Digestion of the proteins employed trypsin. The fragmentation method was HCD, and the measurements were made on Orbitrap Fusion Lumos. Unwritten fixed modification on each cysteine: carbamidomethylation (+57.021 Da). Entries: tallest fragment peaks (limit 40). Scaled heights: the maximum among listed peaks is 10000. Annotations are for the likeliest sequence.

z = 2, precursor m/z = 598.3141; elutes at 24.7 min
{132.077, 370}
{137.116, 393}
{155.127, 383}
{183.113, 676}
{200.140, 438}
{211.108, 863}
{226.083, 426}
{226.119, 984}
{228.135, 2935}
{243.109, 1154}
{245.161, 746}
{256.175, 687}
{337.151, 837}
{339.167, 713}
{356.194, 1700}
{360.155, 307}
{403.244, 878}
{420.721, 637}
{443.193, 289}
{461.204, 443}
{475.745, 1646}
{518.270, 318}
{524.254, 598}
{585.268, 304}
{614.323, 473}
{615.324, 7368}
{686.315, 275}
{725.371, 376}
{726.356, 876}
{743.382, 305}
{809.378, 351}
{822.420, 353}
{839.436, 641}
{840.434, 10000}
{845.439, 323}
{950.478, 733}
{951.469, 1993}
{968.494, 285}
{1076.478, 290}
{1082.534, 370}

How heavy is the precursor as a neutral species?
1194.614 Da, obtained as 2 × (m/z − 1.00728).

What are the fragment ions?
137.116 [y1-H2O] | 155.127 [y1] | 200.140 [a2] | 211.108 [b2-NH3] | 226.119 [internal-QP] | 228.135 [b2] | 243.109 [internal-NQ] | 256.175 [y2] | 339.167 [b3-NH3] | 356.194 [b3] | 360.155 [internal-PDF] | 403.244 [y3] | 420.721 [y7++] | 461.204 [internal-PDFT] | 475.745 [y8-H2O++] | 518.270 [y4] | 585.268 [internal-PQPDF] | 615.324 [y5] | 686.315 [internal-PQPDFT] | 725.371 [y6-H2O] | 726.356 [y6-NH3] | 743.382 [y6] | 822.420 [y7-H2O] | 840.434 [y7] | 950.478 [y8-H2O] | 951.469 [y8-NH3] | 968.494 [y8] | 1082.534 [y9]

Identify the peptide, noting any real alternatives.
LNQPQPDFTK[Label:13C(6)15N(2)], confident

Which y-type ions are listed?
y1, y2, y3, y4, y5, y6, y7, y8 and y9.

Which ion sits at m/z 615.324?
m/z 615.324 is y5: the last 5 residues (PDFTK), charge 1+.

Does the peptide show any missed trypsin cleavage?
Zero missed sites.

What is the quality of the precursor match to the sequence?
The calculated value is m/z 598.3135, and the resulting error is +1.0 ppm.